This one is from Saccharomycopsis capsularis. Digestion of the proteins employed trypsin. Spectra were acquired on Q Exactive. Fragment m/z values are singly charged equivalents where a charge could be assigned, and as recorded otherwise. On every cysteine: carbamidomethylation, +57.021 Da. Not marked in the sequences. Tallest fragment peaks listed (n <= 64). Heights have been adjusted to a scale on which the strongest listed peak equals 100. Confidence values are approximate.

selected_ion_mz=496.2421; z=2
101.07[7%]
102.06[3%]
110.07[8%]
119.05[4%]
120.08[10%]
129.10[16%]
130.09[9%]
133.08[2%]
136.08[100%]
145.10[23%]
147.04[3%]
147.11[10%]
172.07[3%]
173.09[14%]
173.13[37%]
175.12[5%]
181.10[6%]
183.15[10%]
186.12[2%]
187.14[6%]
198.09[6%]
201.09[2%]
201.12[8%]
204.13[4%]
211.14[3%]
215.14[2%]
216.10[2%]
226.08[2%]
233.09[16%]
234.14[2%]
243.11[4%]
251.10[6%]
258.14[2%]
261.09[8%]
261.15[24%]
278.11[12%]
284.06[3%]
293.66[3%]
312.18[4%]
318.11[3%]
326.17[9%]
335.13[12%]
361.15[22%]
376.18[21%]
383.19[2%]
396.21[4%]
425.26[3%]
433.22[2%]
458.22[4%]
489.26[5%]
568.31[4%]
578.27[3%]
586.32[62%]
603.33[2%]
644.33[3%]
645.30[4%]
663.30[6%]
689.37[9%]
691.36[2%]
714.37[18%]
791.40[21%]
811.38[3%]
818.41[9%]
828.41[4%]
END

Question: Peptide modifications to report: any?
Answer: No modifications to list.

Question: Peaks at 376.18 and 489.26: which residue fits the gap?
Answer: The separation is 113.08, consistent with leucine or isoleucine (L/I) at residue mass 113.08.

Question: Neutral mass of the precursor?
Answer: It comes to 990.470 Da, via (m/z − 1.00728) × 2.

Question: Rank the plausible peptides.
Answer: YNGAPIDGGK - high

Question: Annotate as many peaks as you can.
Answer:
129.10 y1-H2O
130.09 y1-NH3
136.08 immonium Y
147.11 y1
172.07 internal NG
183.15 internal PI-CO
186.12 y2-H2O
204.13 y2
211.14 internal PI
243.11 internal NGA
261.09 b2-NH3
261.15 y3
278.11 b2
293.66 y6++
318.11 b3-NH3
326.17 internal PID
335.13 b3
376.18 y4
383.19 internal PIDG
489.26 y5
568.31 y6-H2O
586.32 y6
714.37 y8
811.38 y9-NH3
828.41 y9

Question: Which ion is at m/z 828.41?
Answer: The peak at m/z 828.41 is assigned to y9, which represents the last 9 residues (NGAPIDGGK), charge 1+.

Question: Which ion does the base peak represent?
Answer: m/z 136.08, ion immonium Y, the immonium ion of tyrosine.

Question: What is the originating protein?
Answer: RNA-binding protein (DASC09_031250, A0AAV5QLG8, Saccharomycopsis crataegensis), residues 126 to 135.